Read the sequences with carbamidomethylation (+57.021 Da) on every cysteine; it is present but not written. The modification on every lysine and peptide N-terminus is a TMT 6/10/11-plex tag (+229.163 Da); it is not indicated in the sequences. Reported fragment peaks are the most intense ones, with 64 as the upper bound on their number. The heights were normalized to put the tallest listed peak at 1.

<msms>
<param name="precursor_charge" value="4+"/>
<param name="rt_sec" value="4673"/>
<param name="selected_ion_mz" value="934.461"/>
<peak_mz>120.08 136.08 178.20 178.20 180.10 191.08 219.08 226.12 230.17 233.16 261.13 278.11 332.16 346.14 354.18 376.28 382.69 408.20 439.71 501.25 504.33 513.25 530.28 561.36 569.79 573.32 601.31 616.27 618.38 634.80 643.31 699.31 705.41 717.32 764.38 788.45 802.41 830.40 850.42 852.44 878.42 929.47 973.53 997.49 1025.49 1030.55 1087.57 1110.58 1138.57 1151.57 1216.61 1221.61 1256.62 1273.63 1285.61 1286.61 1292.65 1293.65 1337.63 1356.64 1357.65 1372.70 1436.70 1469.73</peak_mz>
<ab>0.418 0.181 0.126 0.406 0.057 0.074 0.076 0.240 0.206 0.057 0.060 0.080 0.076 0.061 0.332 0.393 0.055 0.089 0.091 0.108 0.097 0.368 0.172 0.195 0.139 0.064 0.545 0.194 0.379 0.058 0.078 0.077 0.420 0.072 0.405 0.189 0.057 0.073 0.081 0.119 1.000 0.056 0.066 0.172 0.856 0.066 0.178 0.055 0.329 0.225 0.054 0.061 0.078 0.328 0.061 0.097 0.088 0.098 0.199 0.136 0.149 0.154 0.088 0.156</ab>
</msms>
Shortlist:
1) DANAYNFIM(ox)ALPQQFDTLVGEGGGQM(ox)SGGQK, probability 99%
PTMs: oxidation on M9 and oxidation on M26 | Calculated mass: 3733.8122 Da | Matched intensity: 87% | Bond coverage: 18 of 30 | Source protein: Bile salt export pump (Abcb11, Q9QY30) | Neutral mass: 3733.815 Da
Peak assignments:
878.42,b6
1025.49,b7
601.31,b4
705.41,y5
120.08,Imm-F
764.38,b5
376.28,y1
618.38,y4
513.25,b3-NH3
354.18,internal PQQ
1138.57,b8
1273.63,y12-CH4SO
226.12,internal PQ
1151.57,y10
230.17,whole tag
1337.63,y12
561.36,y3
616.27,internal PQQFD
788.45,y6-CH4SO
136.08,Imm-Y
1087.57,y10-CH4SO
530.28,b3
997.49,a7
1469.73,b11
1372.70,y13-CH4SO
1357.65,b10 13C
1356.64,b10
852.44,y6
501.25,internal PQQF
1293.65,b10-CH4SO 13C
504.33,y2
408.20,internal FIM(ox)
1436.70,y13
1292.65,b10-CH4SO
850.42,a6
278.11,internal YN
219.08,internal M(ox)A
332.16,internal IM(ox)A
191.08,internal M(ox)A-CO
717.32,internal PQQFDT
973.53,y8-CH4SO
1030.55,y9-CH4SO
573.32,a4
1285.61,b9
1221.61,b9-CH4SO
261.13,internal IM(ox)
1110.58,a8
1216.61,y22-H2O^2

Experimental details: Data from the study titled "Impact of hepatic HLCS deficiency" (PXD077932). The analysed material came from Mus musculus. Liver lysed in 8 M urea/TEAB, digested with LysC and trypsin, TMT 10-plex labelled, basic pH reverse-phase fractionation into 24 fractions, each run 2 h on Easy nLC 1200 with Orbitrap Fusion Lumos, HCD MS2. Sample conditions: run type: fraction series; material: liver; genotype: Hlcs floxed; time: 24 h fasted; tmt mix: eGFP-injected control and iCre-injected Hlcs liver knockout; fraction: 8. Digestion of the proteins employed trypsin. How were the spectra acquired? On Orbitrap Fusion Lumos, using HCD.